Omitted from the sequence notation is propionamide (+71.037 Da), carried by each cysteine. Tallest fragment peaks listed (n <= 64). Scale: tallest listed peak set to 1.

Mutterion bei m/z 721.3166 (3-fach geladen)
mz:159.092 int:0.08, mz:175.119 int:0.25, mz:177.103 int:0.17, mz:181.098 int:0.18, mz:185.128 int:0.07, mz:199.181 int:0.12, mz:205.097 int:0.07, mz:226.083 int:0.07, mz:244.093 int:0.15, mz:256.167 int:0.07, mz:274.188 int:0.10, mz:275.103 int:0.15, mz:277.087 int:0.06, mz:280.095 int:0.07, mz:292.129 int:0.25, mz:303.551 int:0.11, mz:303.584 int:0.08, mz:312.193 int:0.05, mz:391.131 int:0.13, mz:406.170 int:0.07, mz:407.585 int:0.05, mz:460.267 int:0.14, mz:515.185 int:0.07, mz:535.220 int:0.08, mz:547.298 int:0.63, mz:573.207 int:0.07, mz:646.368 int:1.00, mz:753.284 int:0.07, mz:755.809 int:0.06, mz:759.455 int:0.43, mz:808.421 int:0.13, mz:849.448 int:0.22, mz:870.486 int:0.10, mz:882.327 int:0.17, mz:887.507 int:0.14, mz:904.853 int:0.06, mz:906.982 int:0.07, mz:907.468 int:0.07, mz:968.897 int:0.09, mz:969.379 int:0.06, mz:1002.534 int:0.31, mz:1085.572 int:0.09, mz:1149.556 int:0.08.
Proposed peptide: YQNEAM[Oxidation]EM[Oxidation]MDQIVSWVR
P(correct): 55%
Other candidates: YQNEAM[Oxidation]EMM[Oxidation]DQIVSWVR (confidence 40%)
The site of the modification is ambiguous.
Organism: Bos taurus | Neutral mass: 2160.928 Da
Marked peaks (first sequence):
mz:159.092 int:0.08 <imm W>, mz:175.119 int:0.25 <y1>, mz:177.103 int:0.17 <unknown>, mz:181.098 int:0.18 <unknown>, mz:185.128 int:0.07 <unknown>, mz:199.181 int:0.12 <unknown>, mz:205.097 int:0.07 <unknown>, mz:226.083 int:0.07 <internal NE-H2O>, mz:244.093 int:0.15 <internal NE>, mz:256.167 int:0.07 <unknown>, mz:274.188 int:0.10 <y2>, mz:275.103 int:0.15 <b2-NH3>, mz:277.087 int:0.06 <internal M[Oxidation]E>, mz:280.095 int:0.07 <unknown>, mz:292.129 int:0.25 <b2>, mz:303.551 int:0.11 <unknown>, mz:303.584 int:0.08 <unknown>, mz:312.193 int:0.05 <unknown>, mz:391.131 int:0.13 <unknown>, mz:406.170 int:0.07 <b3>, mz:407.585 int:0.05 <unknown>, mz:460.267 int:0.14 <y3>, mz:515.185 int:0.07 <unknown>, mz:535.220 int:0.08 <b4>, mz:547.298 int:0.63 <y4>, mz:573.207 int:0.07 <unknown>, mz:646.368 int:1.00 <y5>, mz:753.284 int:0.07 <b6>, mz:755.809 int:0.06 <unknown>, mz:759.455 int:0.43 <y6>, mz:808.421 int:0.13 <unknown>, mz:849.448 int:0.22 <unknown>, mz:870.486 int:0.10 <y7-NH3>, mz:882.327 int:0.17 <b7>, mz:887.507 int:0.14 <y7>, mz:904.853 int:0.06 <unknown>, mz:906.982 int:0.07 <unknown>, mz:907.468 int:0.07 <unknown>, mz:968.897 int:0.09 <unknown>, mz:969.379 int:0.06 <unknown>, mz:1002.534 int:0.31 <y8>, mz:1085.572 int:0.09 <unknown>, mz:1149.556 int:0.08 <unknown>.

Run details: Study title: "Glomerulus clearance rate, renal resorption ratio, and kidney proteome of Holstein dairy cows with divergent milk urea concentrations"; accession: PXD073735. The sample originates from Bos taurus. The protease here was trypsin. The instrument was Q Exactive HF.